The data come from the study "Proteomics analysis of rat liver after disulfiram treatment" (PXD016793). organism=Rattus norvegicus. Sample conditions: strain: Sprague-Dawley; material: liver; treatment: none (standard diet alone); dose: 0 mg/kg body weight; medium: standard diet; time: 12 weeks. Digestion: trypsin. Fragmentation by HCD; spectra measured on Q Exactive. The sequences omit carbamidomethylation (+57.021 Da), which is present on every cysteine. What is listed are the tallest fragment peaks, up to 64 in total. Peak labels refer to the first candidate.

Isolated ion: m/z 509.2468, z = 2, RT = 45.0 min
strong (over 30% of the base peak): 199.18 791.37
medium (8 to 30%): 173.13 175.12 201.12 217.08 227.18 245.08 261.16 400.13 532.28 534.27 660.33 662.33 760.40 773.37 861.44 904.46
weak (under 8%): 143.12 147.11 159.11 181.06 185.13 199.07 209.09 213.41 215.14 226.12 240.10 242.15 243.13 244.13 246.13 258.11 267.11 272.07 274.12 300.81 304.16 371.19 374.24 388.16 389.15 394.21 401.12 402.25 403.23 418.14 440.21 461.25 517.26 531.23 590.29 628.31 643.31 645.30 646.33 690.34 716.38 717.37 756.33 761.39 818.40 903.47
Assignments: 175.12 = y1 | 304.16 = y2 | 403.23 = y3 | 532.28 = y4 | 660.33 = y5 | 245.08 = b2 | 643.31 = y5-NH3 | 217.08 = a2
Rank 1: DEIQEVER
Reliability: 0.99
PTMs: none | Formula: C41H68N12O18 | Calculated monoisotopic mass: 1016.4775 Da | Mass error: +1.6 ppm | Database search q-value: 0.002 | Source protein: Cytoplasmic aconitate hydratase (Aco1, Q63270) | Protein positions: 594-601 | Stretches of unproven order: D1-E2
Probable co-eluting peptide: IIEQCLNK (2+, m/z 509.27): 147.11 = y1 | 227.18 = b2 | 261.16 = y2 | 374.24 = y3 | 534.27 = y4 | 662.33 = y5 | 791.37 = y6 | 904.46 = y7